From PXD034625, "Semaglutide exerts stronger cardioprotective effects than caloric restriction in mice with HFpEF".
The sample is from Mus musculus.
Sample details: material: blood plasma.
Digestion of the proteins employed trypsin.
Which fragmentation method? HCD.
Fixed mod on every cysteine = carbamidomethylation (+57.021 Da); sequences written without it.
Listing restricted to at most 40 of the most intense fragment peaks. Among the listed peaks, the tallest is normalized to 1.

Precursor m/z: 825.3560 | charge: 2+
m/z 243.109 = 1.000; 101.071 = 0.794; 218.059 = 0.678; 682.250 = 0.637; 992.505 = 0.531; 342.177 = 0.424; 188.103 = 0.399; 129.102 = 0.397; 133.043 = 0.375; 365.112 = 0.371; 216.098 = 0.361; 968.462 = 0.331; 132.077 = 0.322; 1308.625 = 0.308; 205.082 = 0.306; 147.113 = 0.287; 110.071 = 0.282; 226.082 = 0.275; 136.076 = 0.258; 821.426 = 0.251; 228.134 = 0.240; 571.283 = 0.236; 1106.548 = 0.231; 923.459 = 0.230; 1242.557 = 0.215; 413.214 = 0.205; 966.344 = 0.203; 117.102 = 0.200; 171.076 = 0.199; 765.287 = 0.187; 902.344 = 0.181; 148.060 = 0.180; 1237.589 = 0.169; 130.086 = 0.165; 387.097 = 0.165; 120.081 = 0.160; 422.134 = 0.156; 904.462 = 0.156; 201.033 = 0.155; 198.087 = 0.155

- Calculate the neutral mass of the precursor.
  Taking the proton mass 1.00728 off the m/z and then multiplying by 2 gives 1648.697 Da.

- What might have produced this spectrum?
  NTQNLLHM(ox)PYGCGE
Certainty: 98%

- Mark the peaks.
  101.071 [imm. Q]; 110.071 [imm. H]; 133.043 [imm. C(cam)]; 136.076 [imm. Y]; 148.060 [y1]; 188.103 [a2]; 198.087 [b2-H2O]; 205.082 [y2]; 216.098 [b2]; 365.112 [y3]; 422.134 [y4]; 571.283 [b5]; 682.250 [y6]; 765.287 [y7-CH4SO]; 821.426 [b7]; 902.344 [y8-CH4SO]; 904.462 [b8-CH4SO]; 966.344 [y8]; 968.462 [b8]; 1242.557 [y11-CH4SO]

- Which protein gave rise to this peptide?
  Murinoglobulin-1 (Mug1, P28665), residues 963 to 976 (not unique: other genes encoding it, 2).